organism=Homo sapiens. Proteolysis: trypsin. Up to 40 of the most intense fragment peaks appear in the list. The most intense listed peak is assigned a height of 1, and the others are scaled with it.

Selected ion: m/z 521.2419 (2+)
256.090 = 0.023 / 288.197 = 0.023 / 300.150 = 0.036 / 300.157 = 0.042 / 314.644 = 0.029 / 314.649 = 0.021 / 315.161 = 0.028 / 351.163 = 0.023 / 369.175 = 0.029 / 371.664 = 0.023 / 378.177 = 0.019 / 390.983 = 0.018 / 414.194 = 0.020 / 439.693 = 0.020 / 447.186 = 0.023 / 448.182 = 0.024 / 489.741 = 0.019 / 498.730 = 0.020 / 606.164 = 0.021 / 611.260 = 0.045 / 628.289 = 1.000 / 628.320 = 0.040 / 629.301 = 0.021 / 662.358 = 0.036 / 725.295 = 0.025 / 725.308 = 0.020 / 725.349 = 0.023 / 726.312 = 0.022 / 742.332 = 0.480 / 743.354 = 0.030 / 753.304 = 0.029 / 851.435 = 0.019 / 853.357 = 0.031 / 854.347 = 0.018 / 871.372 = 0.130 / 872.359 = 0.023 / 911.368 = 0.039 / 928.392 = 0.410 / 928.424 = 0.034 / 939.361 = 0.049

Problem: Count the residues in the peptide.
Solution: 8 amino acid residues.

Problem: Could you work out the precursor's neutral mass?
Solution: Taking the proton mass 1.00728 off the m/z and then multiplying by 2 gives 1040.469 Da.

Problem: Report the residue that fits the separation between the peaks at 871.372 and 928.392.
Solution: Subtraction gives 57.020, which matches the residue mass of glycine (G) (57.021).

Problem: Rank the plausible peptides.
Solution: LGENPY(ph)IR, firm, 99%

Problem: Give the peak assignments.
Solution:
y4 628.289
y4²⁺ 314.649
y5 742.332
y5²⁺ 371.664
y6 871.372
y7 928.392
b3 300.157
b4 414.194
y4-NH3 611.260
y5-NH3 725.308
y6-H2O 853.357
y6-NH3 854.347
y7-NH3 911.368